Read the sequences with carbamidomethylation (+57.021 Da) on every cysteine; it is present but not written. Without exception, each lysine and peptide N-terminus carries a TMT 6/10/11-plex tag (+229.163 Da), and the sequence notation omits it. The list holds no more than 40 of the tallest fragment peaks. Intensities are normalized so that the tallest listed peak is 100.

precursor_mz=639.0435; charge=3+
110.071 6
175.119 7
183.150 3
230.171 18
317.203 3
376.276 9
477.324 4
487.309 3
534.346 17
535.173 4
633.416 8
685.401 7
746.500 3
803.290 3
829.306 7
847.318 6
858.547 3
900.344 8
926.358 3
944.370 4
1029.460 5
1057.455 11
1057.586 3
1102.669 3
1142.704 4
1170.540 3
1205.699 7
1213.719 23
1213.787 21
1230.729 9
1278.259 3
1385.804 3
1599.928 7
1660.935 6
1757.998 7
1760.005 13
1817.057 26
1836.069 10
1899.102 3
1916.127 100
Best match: SPKSPFQPGVLGSR
ID confidence: 0.90
Chemical formula: C81[13C]8H145N21[15N]2O23
Share of listed intensity explained: 14%
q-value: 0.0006
Source protein: Uncharacterized protein KIAA1671 (KIAA1671, Q9BY89)
Neutral mass: 1914.109 Da
Labelled peaks:
175.119,y1
230.171,tag ion
317.203,b1
685.401,y7
858.547,b4
1057.586,y10
1102.669,b6
1230.729,b7

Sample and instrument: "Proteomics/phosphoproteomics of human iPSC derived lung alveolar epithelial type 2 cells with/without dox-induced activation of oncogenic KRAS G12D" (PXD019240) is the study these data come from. Derived from Homo sapiens. enzyme=trypsin. Mass spectrometer used: Q Exactive HF-X. The peak lists were processed by MaxQuant, which moves fragments of known charge to their 1+ m/z.